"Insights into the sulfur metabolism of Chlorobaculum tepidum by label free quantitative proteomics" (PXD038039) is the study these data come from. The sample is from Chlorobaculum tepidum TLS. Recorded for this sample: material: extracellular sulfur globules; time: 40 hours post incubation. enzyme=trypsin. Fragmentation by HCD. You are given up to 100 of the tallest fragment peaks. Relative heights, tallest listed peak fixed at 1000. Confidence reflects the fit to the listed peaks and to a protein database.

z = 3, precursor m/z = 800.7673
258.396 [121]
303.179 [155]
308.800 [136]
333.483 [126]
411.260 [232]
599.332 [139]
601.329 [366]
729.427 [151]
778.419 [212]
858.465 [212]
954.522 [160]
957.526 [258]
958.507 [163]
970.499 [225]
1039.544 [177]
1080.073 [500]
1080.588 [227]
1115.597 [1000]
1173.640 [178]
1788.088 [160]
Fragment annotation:
* 601.329 = y(5)
* 729.427 = y(6) +K
* 858.465 = y(7) +E
* 957.526 = y(8) +V
* 1080.073 = y(20) 2+
* 1115.597 = y(21) 2+ +A
Call: AVAGSTGVTRPVAEFVEKPSLER
P(correct): 0.90
Chemical formula: C105H174N30O34
Calculated monoisotopic mass: 2399.2809 Da
Mass error: -0.3 ppm
Explained intensity: 51%
Bonds covered: 6 of 22
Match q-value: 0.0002
Protein: mannose-1-phosphate guanylyltransferase (CT0309, Q8KFL7)
Precursor neutral mass: 2399.280 Da
Stretches of unproven order: A1-V2, G4-F15, P19-R23